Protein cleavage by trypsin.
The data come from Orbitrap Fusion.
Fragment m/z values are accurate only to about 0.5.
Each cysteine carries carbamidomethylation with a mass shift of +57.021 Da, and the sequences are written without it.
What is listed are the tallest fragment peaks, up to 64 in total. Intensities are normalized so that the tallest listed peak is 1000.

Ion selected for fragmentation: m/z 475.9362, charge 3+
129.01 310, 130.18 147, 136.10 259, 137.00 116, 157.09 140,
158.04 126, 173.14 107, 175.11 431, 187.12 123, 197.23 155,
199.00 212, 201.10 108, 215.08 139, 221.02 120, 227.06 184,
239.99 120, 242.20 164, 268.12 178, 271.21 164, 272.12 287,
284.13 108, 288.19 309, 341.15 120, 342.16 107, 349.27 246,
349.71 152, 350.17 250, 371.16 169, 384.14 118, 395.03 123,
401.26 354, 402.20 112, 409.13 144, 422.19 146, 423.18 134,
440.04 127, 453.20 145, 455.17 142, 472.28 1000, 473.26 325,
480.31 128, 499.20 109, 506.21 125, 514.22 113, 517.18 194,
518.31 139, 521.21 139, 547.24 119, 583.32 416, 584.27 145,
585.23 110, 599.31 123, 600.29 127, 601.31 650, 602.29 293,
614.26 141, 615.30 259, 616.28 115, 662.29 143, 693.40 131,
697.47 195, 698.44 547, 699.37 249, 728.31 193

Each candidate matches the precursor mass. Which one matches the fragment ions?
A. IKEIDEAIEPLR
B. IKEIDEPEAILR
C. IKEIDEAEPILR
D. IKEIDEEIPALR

Pick B, IKEIDEPEAILR. Tally of matched b and y ions: 10 for A, 12 for B, 10 for C and 8 for D.

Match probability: 99%
Peak assignments: y1-H2O at 157.09, y1 at 175.11, b2 at 242.20, y2 at 288.19, y6^2 at 349.71, b3 at 371.16, y3 at 401.26, y3 isotope at 402.20, y4 at 472.28, y4 isotope at 473.26, y5-H2O at 583.32, b5 at 599.31, y5 at 601.31, y5 isotope at 602.29, y6 at 698.44, y6 isotope at 699.37, b6 at 728.31